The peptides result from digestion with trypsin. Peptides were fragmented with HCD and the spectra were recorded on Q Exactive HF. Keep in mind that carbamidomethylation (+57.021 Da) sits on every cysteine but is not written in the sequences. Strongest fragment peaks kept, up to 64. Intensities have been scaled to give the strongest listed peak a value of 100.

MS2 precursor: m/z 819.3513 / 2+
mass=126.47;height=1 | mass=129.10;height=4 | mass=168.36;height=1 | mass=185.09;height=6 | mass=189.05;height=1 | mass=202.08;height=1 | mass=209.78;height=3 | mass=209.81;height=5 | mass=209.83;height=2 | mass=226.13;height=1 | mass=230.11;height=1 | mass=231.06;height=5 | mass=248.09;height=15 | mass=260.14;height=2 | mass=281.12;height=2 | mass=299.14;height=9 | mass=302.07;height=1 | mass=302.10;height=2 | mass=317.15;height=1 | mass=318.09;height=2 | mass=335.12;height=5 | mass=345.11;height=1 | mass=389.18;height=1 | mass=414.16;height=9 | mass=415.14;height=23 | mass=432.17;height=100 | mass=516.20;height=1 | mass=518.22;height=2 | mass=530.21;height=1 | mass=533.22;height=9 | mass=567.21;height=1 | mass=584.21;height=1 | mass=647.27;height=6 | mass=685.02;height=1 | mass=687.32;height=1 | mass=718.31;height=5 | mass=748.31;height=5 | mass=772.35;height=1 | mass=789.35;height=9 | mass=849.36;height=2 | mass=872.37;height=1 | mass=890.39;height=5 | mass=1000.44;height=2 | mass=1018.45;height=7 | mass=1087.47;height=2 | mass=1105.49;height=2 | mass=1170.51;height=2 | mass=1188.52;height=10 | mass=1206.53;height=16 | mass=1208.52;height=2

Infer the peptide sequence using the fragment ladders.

In neutral form, the 2+ precursor at m/z 819.3513 has a mass of 1636.688 Da.

y fragments, read from the C-terminus, starting with one water and one proton (19.018):
y2 248.09: +229.07 = tentatively D + N, order unknown
y3 335.12: +87.03 = S
y4 432.17: +97.05 = P
y5 533.22: +101.05 = T
y7 748.31: +215.09 = tentatively N + T, or Q + S, order unknown
y8 849.36: +101.05 = T
Last y ion to MH+: 788.34 = an unread stretch

b ions, from the N-terminus, starting at a proton (1.007):
b2 260.14: +259.13 = tentatively K + M, order unknown
b3 389.18: +129.04 = E
b4 518.22: +129.04 = E
b5 647.27: +129.05 = E
b6 718.31: +71.04 = A
b7 789.35: +71.04 = A
b8 890.39: +101.04 = T
b9 1018.45: +128.06 = Q
b10 1105.49: +87.04 = S
b11 1206.53: +101.04 = T

What the steps support is [gap 259.13]EEEAATQSTPS[gap 229.07]; they leave the rest open.

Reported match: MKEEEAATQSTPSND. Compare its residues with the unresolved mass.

259.13 Da is MK, whose residues add up to 259.135.
229.07 Da is ND, whose residues add up to 229.070.
The peptide's calculated mass is 1636.689 Da.

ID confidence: very strong, 99%
Peak identities: y2 (248.09); y3 (335.12); y4 (432.17); y5 (533.22); y7 (748.31); y8 (849.36); b2 (260.14); b3 (389.18); b4 (518.22); b5 (647.27); b6 (718.31); b7 (789.35); b8 (890.39); b9 (1018.45); b10 (1105.49); b11 (1206.53); y2-NH3 (231.06); y3-NH3 (318.09); y4-H2O (414.16); y4-NH3 (415.14); y5-NH3 (516.20); b8-H2O (872.37); b9-H2O (1000.44); b10-H2O (1087.47); b11-H2O (1188.52); internal-PS (185.09); internal-SN (202.08); internal-PSN-H2O (281.12); internal-PSN (299.14); internal-TQS (317.15)